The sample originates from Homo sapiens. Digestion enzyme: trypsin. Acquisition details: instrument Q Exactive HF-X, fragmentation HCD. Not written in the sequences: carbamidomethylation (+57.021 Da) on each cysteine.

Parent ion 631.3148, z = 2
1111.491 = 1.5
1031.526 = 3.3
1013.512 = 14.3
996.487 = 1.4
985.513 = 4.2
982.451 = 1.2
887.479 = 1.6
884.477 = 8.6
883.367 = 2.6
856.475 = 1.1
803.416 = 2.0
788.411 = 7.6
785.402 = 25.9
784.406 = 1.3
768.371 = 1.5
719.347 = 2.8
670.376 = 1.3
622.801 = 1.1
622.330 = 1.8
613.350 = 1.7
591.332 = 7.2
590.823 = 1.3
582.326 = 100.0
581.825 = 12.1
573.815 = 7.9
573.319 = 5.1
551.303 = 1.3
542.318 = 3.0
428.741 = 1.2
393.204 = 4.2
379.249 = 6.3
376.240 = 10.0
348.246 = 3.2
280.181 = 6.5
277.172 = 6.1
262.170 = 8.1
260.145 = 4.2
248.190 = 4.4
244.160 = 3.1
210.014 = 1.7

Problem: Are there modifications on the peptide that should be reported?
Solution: Yes. Modification entry: a heavy SILAC label on R2, phosphorylation on S5 and a SILAC label on K11.

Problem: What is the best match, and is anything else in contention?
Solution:
#1 NR[Label:13C(6)]VPS[Phospho]AGDVEK[Label:2H(4)] (secure, 99%)

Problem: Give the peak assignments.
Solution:
260.15	b2-NH3
262.17	y2-H2O
277.17	b2
280.18	y2
348.25	a3
376.24	b3
379.25	y3
393.20	b8-H3PO4^2+
542.32	b5-H3PO4
551.30	y5
582.33	p-H3PO4^2+
613.35	b6-H3PO4
622.33	y6
622.80	p-NH3^2+
670.38	b7-H3PO4
785.40	b8-H3PO4
788.41	y8-H3PO4
883.37	b8
884.48	b9-H3PO4
887.48	y9-H3PO4
982.45	b9
1013.51	b10-H3PO4
1111.49	b10

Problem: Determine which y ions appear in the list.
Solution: y2, y3, y5 and y6.